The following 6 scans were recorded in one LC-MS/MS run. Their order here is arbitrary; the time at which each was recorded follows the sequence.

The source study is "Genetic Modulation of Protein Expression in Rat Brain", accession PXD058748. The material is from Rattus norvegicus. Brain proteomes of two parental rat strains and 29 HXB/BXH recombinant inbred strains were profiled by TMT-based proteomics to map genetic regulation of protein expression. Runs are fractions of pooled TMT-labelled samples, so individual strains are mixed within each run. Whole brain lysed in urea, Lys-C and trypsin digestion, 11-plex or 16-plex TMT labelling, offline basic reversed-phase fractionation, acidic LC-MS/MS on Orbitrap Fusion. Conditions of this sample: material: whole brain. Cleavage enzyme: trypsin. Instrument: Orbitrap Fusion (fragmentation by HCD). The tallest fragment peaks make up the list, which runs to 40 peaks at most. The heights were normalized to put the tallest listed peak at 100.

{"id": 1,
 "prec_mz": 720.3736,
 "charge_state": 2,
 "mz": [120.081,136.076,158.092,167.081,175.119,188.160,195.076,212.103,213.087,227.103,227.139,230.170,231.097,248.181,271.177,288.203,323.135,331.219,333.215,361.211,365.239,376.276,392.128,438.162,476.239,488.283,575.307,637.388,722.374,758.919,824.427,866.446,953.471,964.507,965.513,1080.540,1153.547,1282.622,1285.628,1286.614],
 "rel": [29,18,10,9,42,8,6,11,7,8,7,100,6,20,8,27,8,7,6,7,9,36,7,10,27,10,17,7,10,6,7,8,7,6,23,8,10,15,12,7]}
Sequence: (tmt)-MDVFTEAELR (prob. 99%)
Annotated peaks: immonium F 120.081, y1-NH3 158.092, y1 175.119, cleaved tag 230.170, y2-NH3 271.177, y2 288.203, a1 333.215, b1 361.211, b2 476.239, y4 488.283, b3 575.307, b4 722.374, y8 964.507
Eluted at 44.5 min

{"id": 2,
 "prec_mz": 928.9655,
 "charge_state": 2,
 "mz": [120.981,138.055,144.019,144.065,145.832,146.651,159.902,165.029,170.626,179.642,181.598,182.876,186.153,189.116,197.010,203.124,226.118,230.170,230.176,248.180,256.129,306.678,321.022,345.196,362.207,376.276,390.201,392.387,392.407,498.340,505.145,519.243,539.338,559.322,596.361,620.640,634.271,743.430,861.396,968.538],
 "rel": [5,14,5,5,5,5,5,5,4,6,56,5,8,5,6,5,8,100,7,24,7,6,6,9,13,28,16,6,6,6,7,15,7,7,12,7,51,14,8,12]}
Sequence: (tmt)-C(cam)EDPGTPQFGYK(tmt) (prob. 99%)
Annotated peaks: cleaved tag 230.170, int(PGT) 256.129, a1 362.207, y1 376.276, b1 390.201, b2 519.243, y2 539.338, y3 596.361, b3 634.271, y4 743.430, y6 968.538
Eluted at 30.6 min

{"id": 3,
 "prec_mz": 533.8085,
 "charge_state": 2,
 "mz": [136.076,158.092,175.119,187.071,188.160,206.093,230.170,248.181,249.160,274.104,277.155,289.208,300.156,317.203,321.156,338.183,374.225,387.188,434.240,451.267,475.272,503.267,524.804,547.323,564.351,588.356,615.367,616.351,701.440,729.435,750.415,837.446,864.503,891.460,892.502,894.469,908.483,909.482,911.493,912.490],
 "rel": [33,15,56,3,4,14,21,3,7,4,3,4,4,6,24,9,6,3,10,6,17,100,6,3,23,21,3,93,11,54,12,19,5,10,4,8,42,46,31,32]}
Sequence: (tmt)-SGEILYR (prob. 99%)
Annotated peaks: immonium Y 136.076, y1-NH3 158.092, y1 175.119, int(GE) 187.071, cleaved tag 230.170, int(LY-CO) 249.160, int(LY) 277.155, a1 289.208, int(GEI) 300.156, b1 317.203, y2-NH3 321.156, y2 338.183, b2 374.225, y3-NH3 434.240, y3 451.267, a3 475.272, b3 503.267, precursor-H2O²⁺ 524.804, y4-NH3 547.323, y4 564.351, a4 588.356, b4 616.351, a5 701.440, b5 729.435, y6 750.415, a6 864.503, b6 892.502
Eluted at 21.5 min

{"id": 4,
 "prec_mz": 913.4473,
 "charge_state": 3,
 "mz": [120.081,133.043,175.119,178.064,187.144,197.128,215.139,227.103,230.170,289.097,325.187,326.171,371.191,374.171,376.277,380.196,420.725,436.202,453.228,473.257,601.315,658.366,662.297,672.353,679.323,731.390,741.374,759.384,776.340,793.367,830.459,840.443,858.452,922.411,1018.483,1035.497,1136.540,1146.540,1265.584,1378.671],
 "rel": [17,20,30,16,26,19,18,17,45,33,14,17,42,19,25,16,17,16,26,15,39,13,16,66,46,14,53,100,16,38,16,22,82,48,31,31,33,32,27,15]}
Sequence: (tmt)-ENQASVC(cam)QLTLETLENPEFMR (prob. 99%)
Annotated peaks: immonium F 120.081, immonium C(cam) 133.043, y1 175.119, int(LT-CO) 187.144, int(LT-H2O) 197.128, int(LT) 215.139, int(PE) 227.103, cleaved tag 230.170, int(C(cam)Q) 289.097, int(PEF) 374.171, y3-NH3 436.202, y3 453.228, b2 473.257, b3 601.315, y5-NH3 662.297, b4 672.353, y5 679.323, a5 731.390, b5-H2O 741.374, b5 759.384, y6-NH3 776.340, y6 793.367, a6 830.459, b6-H2O 840.443, b6 858.452, y7 922.411, b7 1018.483, y8 1035.497, y9 1136.540, b8 1146.540, y10 1265.584, y11 1378.671
Eluted at 57.9 min

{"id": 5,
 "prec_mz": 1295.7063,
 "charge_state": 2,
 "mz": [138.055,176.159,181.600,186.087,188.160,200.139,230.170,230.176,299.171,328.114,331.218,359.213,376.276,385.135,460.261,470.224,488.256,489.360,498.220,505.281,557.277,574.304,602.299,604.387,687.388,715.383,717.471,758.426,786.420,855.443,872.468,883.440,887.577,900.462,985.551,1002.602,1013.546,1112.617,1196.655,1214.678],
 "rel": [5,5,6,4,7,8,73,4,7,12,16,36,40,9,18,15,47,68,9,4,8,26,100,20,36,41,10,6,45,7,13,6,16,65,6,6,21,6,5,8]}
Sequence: (tmt)-EENIANIVTYPDDGLIDLK(tmt) (prob. 99%)
Annotated peaks: int(AN) 186.087, cleaved tag 230.170, int(NIA) 299.171, int(PDD) 328.114, a1 331.218, b1 359.213, y1 376.276, int(PDDG) 385.135, a2 460.261, b2 488.256, y2 489.360, int(PDDGL) 498.220, a3 574.304, b3 602.299, y3 604.387, a4 687.388, b4 715.383, y4 717.471, a5 758.426, b5 786.420, a6 872.468, b6-NH3 883.440, y6 887.577, b6 900.462, a7 985.551, y7 1002.602, b7 1013.546, b8 1112.617, y9 1214.678
Eluted at 58.7 min

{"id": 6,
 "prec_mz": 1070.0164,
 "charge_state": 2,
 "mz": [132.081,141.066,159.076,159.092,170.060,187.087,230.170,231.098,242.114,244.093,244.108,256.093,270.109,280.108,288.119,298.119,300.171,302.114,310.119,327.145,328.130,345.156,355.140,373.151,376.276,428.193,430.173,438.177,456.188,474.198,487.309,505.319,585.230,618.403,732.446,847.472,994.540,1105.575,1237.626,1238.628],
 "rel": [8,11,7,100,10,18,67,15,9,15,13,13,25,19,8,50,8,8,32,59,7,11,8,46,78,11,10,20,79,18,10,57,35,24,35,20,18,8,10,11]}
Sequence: (ac)-SWGTELWDQFDNLEK(tmt) (prob. 99%)
Annotated peaks: int(GT-H2O) 141.066, int(GT) 159.076, immonium W 159.092, cleaved tag 230.170, int(TE) 231.098, int(DQ) 244.093, int(WG) 244.108, int(GTE-H2O) 270.109, int(GTE) 288.119, b2-H2O 298.119, int(LW) 300.171, int(WD) 302.114, a3 345.156, b3-H2O 355.140, b3 373.151, y1 376.276, int(WDQ) 430.173, b4-H2O 456.188, b4 474.198, y2-H2O 487.309, y2 505.319, b5-H2O 585.230, y3 618.403, y4 732.446, y5 847.472, y6 994.540, y7-NH3 1105.575, y8 1237.626, y8 isotope 1238.628
Eluted at 64.9 min